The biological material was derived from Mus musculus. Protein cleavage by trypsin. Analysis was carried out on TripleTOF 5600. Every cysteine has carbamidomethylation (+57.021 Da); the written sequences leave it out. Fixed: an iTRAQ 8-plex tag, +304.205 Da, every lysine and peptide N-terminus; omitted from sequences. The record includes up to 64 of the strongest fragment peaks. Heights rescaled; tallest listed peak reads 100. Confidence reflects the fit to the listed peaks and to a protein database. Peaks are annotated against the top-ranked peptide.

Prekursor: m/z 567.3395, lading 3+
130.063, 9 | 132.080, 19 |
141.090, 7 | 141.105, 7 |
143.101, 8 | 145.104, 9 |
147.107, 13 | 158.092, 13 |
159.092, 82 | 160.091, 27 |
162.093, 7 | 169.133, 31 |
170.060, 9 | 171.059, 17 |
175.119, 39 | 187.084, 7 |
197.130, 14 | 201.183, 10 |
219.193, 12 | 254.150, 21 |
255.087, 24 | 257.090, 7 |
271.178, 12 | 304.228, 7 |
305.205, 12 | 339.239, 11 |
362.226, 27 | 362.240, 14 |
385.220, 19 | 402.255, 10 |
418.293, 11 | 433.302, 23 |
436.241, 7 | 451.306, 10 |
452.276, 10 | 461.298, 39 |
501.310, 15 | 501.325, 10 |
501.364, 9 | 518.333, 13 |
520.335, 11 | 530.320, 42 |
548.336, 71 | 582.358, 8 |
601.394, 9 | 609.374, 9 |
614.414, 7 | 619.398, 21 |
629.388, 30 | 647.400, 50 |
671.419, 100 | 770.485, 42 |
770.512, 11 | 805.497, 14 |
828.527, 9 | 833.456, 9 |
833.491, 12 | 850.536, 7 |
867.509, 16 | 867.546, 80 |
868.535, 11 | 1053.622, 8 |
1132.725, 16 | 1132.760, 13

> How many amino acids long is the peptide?
14 residues long.

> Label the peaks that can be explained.
175.119 = y1 +R, 501.310 = y5, 671.419 = y7 +GL, 770.485 = y8 +V, 867.546 = y9 +P, 1053.622 = y10 +W, 362.240 = b1 +G, 461.298 = b2 +V, 548.336 = b3 +S, 647.400 = b4 +V, 833.491 = b5 +W, 158.092 = y1-NH3, 271.178 = y2-NH3, 385.220 = y4-NH3, 530.320 = b3-H2O, 629.388 = b4-H2O, 433.302 = a2, 520.335 = a3, 169.133 = internal-PV-CO, 197.130 = internal-PV, 254.150 = internal-PVG, 159.092 = imm(W)

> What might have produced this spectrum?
{"GVSVWPVGLVGGLR": "99%"}

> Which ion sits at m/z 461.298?
m/z 461.298: b2, the first 2 residues (GV), charge 1+.

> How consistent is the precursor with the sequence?
The calculated m/z equals 567.3435; accordingly, the error equals -7.1 ppm.

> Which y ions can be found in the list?
y1, y5, y7, y8, y9 and y10.

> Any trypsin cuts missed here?
No site was missed.